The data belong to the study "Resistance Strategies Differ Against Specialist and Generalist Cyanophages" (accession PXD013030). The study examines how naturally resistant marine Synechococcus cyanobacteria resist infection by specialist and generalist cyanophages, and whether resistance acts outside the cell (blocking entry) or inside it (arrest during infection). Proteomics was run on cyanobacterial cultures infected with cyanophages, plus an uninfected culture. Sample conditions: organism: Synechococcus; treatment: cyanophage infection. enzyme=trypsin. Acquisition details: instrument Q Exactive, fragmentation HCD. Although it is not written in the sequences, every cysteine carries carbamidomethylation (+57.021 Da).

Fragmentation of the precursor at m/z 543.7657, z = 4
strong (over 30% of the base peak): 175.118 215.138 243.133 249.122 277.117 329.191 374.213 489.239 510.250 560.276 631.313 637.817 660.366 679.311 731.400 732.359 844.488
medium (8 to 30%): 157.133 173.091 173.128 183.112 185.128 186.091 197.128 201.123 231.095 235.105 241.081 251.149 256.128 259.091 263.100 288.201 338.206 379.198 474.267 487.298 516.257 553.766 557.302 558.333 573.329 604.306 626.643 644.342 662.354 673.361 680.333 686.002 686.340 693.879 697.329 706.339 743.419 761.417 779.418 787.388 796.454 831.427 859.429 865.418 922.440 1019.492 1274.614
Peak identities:
  379.198 y3 +MTK
  516.257 y4 +H
  865.418 y7 +SVY
  922.440 y8 +G
  1019.492 y9 +P
  510.250 y9++
  553.766 y10++ +S
  1274.614 y12 +PA
  706.339 y13++ +H
  277.117 b2 +FE
  697.329 y13-H2O++
  489.239 b8-H2O++
  249.122 a2
  256.128 int PAS
Best hit: FEEEILHPASPGSVYHMTK
Reliability: confident, 99%
Modified residues: none
Formula: C98H146N24O30S
Monoisotopic mass: 2171.0357 Da
Share of listed intensity explained: 24%
Bonds covered: 9 of 18
Observed mass: 2171.034 Da
Stretches of unproven order: F1-E2, E3-L6, P8-A9, S13-Y15, M17-K19